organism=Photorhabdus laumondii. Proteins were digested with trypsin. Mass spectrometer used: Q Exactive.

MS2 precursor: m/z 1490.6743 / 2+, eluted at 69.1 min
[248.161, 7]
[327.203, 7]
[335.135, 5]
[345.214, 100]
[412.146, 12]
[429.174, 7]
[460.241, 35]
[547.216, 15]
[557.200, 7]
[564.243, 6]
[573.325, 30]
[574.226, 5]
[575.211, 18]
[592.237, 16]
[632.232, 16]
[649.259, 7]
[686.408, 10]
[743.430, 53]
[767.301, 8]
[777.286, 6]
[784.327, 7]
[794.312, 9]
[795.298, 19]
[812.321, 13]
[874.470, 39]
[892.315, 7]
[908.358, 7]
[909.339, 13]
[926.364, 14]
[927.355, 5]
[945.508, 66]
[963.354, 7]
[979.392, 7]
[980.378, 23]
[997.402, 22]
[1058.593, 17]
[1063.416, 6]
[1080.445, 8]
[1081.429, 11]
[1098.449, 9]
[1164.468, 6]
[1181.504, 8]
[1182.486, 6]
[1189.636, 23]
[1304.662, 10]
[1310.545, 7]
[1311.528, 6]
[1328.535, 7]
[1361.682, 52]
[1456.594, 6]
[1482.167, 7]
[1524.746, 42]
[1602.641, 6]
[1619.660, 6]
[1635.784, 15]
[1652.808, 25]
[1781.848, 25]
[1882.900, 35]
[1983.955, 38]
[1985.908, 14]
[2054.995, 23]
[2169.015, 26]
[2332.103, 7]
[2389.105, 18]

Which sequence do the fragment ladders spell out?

The precursor at m/z 1490.6743 with charge 2+ has a neutral mass of 2979.334 Da.

y fragments, read from the C-terminus, starting with one water and one proton (19.018):
y2 248.161: +229.143 = possibly K + T
y3 345.214: +97.053 = P
y4 460.241: +115.027 = D
y5 573.325: +113.084 = L/I
y6 686.408: +113.083 = L/I
y7 743.430: +57.022 = G
y8 874.470: +131.040 = M
y9 945.508: +71.038 = A
y10 1058.593: +113.085 = L/I
y11 1189.636: +131.043 = M
y12 1304.662: +115.026 = D
y13 1361.682: +57.020 = G
y14 1524.746: +163.064 = Y
y15 1652.808: +128.062 = Q
y16 1781.848: +129.040 = E
y17 1882.900: +101.052 = T
y18 1983.955: +101.055 = T
y19 2054.995: +71.040 = A
y21 2332.103: +277.108 = possibly N + Y
y22 2389.105: +57.002 = G
Delta mass, final y ion to intact peptide (MH+): 591.24 = an unread stretch

b ladder from the N-terminus, baseline proton = 1.007:
b 429.174: +428.167 = an unread stretch
b 592.237: +163.063 = Y
b 649.259: +57.022 = G
b 812.321: +163.062 = Y
b 926.364: +114.043 = N
b 997.402: +71.038 = A
b 1098.449: +101.047 = T
b 1328.535: +230.086 = possibly E + T
b 1456.594: +128.059 = Q
b 1619.660: +163.066 = Y

Together the steps give <gap 428.167>YGYNATTEQYGDMLAMGLLDP<gap 229.143>, with each open stretch written as its mass. Leu and Ile weigh the same, so both are written L.

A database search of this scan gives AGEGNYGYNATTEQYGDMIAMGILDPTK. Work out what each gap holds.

The gap of 428.167 is AGEGN, calculated 428.166.
The gap of 229.143 is TK, calculated 229.143.
Peptide mass: 2979.327 Da (calculated).

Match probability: 0.99
Assigned peaks: y2 = 248.161, y3 = 345.214, y4 = 460.241, y5 = 573.325, y6 = 686.408, y7 = 743.430, y8 = 874.470, y9 = 945.508, y10 = 1058.593, y11 = 1189.636, y12 = 1304.662, y13 = 1361.682, y14 = 1524.746, y15 = 1652.808, y16 = 1781.848, y17 = 1882.900, y18 = 1983.955, y19 = 2054.995, y20 = 2169.015, y21 = 2332.103, y22 = 2389.105, b5 = 429.174, b6 = 592.237, b7 = 649.259, b8 = 812.321, b9 = 926.364, b10 = 997.402, b11 = 1098.449, b13 = 1328.535, b14 = 1456.594, b15 = 1619.660, y3-H2O = 327.203, y15-NH3 = 1635.784, b5-NH3 = 412.146, b6-H2O = 574.226, b6-NH3 = 575.211, b7-NH3 = 632.232, b8-H2O = 794.312, b8-NH3 = 795.298, b9-H2O = 908.358, b9-NH3 = 909.339, b10-H2O = 979.392, b10-NH3 = 980.378, b11-H2O = 1080.445, b11-NH3 = 1081.429, b15-NH3 = 1602.641, a6 = 564.243, a8 = 784.327, precursor-NH3++ = 1482.167, internal GNY = 335.135, b9 13C = 927.355